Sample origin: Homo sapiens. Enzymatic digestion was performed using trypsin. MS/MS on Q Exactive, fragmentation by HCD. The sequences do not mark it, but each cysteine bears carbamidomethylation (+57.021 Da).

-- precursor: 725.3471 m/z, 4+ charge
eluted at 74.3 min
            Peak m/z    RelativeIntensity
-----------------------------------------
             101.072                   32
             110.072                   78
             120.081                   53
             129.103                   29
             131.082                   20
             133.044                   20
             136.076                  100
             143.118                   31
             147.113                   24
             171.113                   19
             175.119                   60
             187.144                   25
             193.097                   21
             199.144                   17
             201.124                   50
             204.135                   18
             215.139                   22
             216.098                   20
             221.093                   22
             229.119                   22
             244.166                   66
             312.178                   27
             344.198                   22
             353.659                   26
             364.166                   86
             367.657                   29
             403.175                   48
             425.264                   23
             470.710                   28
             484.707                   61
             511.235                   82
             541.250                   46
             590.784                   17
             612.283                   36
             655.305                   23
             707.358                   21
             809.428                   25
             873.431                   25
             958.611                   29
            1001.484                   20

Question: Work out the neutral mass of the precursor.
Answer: 2897.359 Da [(m/z − 1.00728) × 4].

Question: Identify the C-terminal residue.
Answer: That is arginine (R).

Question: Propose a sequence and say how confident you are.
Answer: DLAHCHAYLVEM[+15.9949]SQLLQSM[+15.9949]DVLHR - near certain

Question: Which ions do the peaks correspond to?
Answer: imm. Q (101.072); imm. H (110.072); imm. C(cam) (133.044); imm. Y (136.076); y1 (175.119); a2 (201.124); internal SQ (216.098); b2 (229.119); y2 (312.178); b6++ (367.657); b7++ (403.175); y3 (425.264); b8++ (484.707); b9++ (541.250); b10++ (590.784); b11++ (655.305); y7-CH4SO (809.428); y7 (873.431); y8 (1001.484)

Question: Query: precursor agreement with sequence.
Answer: By calculation the m/z is 725.3478, which means an error of -1.0 ppm.

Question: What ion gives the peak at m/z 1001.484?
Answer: m/z 1001.484 is identified as y8, representing the last 8 residues (QSMDVLHR), charge 1+.